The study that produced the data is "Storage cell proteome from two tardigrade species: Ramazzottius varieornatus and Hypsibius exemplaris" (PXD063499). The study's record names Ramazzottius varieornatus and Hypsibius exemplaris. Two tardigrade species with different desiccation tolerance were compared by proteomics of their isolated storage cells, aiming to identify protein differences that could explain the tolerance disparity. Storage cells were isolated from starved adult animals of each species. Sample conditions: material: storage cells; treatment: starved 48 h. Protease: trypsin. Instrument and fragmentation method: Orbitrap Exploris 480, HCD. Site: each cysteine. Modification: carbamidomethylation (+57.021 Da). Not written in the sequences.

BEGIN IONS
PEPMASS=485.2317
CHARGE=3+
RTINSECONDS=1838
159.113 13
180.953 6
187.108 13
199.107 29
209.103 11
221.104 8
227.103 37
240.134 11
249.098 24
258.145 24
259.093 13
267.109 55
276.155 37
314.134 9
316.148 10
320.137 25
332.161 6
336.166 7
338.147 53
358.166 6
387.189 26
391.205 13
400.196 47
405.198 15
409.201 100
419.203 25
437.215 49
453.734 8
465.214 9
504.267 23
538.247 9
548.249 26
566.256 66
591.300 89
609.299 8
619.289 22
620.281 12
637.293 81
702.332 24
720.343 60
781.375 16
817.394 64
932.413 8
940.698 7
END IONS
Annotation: 276.16: y_2 +EK | 405.20: y_3 +E | 504.27: y_4 +V | 591.30: y_5 +S | 720.34: y_6 +E | 817.39: y_7 +P | 409.20: y_7++ | 267.11: b_2 +EH | 338.15: b_3 +A | 437.22: b_4 +V | 566.26: b_5 +E | 637.29: b_6 +A | 258.15: y_2-H2O | 387.19: y_3-H2O | 702.33: y_6-H2O | 400.20: y_7-H2O++ | 249.10: b_2-H2O | 320.14: b_3-H2O | 419.20: b_4-H2O | 548.25: b_5-H2O | 619.29: b_6-H2O | 932.41: b_9-H2O | 609.30: a_6 | 159.11: internal-SV-CO | 187.11: internal-SV | 199.11: internal-PE-CO | 209.10: internal-HA | 227.10: internal-PE | 259.09: internal-EE | 314.13: internal-PES | 316.15: internal-ESV
Possible sequences:
- EHAVEAPESVEEK (0.99)
Formula: C61H96N16O25
Theoretical neutral mass: 1452.6733 Da
Precursor error: +0.0 ppm
Explained intensity: 90%
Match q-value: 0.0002
Source protein: CUB domain-containing protein (RvY_06141-1, A0A1D1UY15)
Organism: Ramazzottius varieornatus
Stretches of unproven order: E1-H2, E12-K13